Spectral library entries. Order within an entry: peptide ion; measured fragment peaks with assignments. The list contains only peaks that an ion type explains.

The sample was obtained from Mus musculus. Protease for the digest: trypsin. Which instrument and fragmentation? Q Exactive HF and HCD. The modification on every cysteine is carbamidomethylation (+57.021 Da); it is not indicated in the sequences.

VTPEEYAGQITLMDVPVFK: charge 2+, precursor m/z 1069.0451
[
	(490.301,100) y4
	(356.144,59) PEE internal
	(227.102,45) PE internal
	(294.180,37) y2
	(589.368,22) y5
	(1049.568,21) y9
	(199.108,19) TP internal
	(1347.726,19) y12
	(136.075,19) immonium Y
	(197.128,17) VP internal
	(519.206,16) PEEY internal
	(129.102,13) y1-H2O
	(1162.648,12) y10
	(120.081,12) immonium F
	(835.436,11) y7
	(704.396,10) y6
	(344.196,10) PVF internal
	(147.112,10) y1
	(173.128,10) a2
	(590.241,9) PEEYA internal
	(948.522,8) y8
	(328.149,8) TPE internal
	(201.122,7) b2
	(169.133,7) VP-CO internal
	(215.138,7) IT internal
	(461.204,5) TLMD internal
	(276.169,5) y2-H2O
	(130.086,4) y1-NH3
]
Probability: 99%

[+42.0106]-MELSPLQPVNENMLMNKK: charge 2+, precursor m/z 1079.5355
[
	(303.100,100) b2
	(1317.662,99) y11
	(339.201,71) PLQ internal
	(416.183,50) b3
	(174.058,41) b1
	(211.143,31) PL internal
	(503.214,31) b4
	(1655.859,30) y14
	(129.102,29) y1-H2O
	(485.205,25) b4-H2O
	(183.149,23) PL-CO internal
	(1300.633,19) y11-NH3
	(312.154,19) ELS-H2O internal
	(388.189,15) a3
	(1121.538,14) y9
	(426.233,13) SPLQ internal
	(1428.696,13) y12-NH3
	(389.249,11) y3
	(714.851,11) y12-NH3 2+
	(146.063,11) a1
	(828.428,10) y14 2+
	(685.291,9) PVNENM internal
	(147.112,9) y1
	(520.292,9) y4
	(201.123,9) LS internal
	(633.372,9) y5
	(1007.492,9) y8
	(714.360,8) y12-H2O 2+
	(1638.838,8) y14-NH3
	(330.166,8) ELS internal
	(298.175,8) LSP internal
	(878.461,8) y7
	(659.340,7) y11 2+
	(582.257,7) b5-H2O
	(226.117,7) QP internal
]
Probability: 99%

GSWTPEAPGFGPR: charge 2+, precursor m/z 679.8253
[
	(927.464,100) y9
	(159.091,77) immonium W
	(701.371,30) y7
	(630.333,28) y6
	(313.128,20) b3-H2O
	(227.102,13) PE internal
	(120.081,11) immonium F
	(1028.507,9) y10
	(830.417,9) y8
	(199.107,9) TP internal
	(175.119,9) y1
	(464.236,8) y9 2+
	(298.139,8) PEA internal
	(288.132,6) WT internal
	(414.177,5) b4-H2O
	(260.138,4) WT-CO internal
	(331.140,3) b3
	(158.092,3) y1-NH3
	(613.309,3) y6-NH3
	(145.060,2) b2
	(329.191,2) y3
]
Probability: 99%

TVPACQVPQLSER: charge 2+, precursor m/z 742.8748
[
	(729.388,100) y6
	(175.118,75) y1
	(853.418,46) b8
	(981.488,42) b9
	(173.128,24) a2
	(1094.562,23) b10
	(1116.540,22) y9
	(329.127,22) PAC internal
	(828.455,22) y7
	(1284.627,21) y11
	(556.252,11) PACQV internal
]
Probability: 99%